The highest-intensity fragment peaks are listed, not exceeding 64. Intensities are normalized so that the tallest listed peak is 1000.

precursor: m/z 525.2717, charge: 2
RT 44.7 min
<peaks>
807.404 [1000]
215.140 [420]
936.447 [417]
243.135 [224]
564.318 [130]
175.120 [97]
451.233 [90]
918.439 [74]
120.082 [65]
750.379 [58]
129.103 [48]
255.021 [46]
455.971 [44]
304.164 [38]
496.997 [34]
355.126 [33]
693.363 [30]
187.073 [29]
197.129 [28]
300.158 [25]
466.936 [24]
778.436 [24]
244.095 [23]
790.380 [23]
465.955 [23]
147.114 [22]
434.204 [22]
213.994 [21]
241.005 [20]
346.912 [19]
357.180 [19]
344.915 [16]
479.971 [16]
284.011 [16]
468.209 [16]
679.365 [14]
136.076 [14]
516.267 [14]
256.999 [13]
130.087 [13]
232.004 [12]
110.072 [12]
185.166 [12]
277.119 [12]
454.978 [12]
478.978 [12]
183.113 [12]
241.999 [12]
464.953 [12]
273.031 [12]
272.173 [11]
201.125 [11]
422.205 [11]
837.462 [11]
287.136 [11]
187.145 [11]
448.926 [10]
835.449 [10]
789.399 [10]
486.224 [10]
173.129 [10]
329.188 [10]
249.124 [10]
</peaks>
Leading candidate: IEGGELFER 0.99
PTMs: none
Monoisotopic mass: 1048.5189 Da
Error: +9.4 ppm
Explained intensity: 81%
Bond coverage: 8 of 8
From protein: Myosin light chain kinase 2, skeletal/cardiac muscle (MYLK2, Q9H1R3)
Taxon: Homo sapiens
Order taken from the database: none
Peak assignments: [(120.082, "imm. F"), (175.120, "y1"), (187.073, "internal EG"), (215.140, "a2"), (243.135, "b2"), (244.095, "internal EGG"), (249.124, "internal FE-CO"), (277.119, "internal FE"), (287.136, "y2-NH3"), (300.158, "b3"), (304.164, "y2"), (357.180, "b4"), (434.204, "y3-NH3"), (451.233, "y3"), (468.209, "b5-H2O"), (486.224, "b5"), (516.267, "parent-H2O^2+"), (564.318, "y4"), (693.363, "y5"), (750.379, "y6"), (789.399, "y7-H2O"), (790.380, "y7-NH3"), (807.404, "y7"), (918.439, "y8-H2O"), (936.447, "y8")]

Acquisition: organism=Homo sapiens. The fragments were produced by HCD.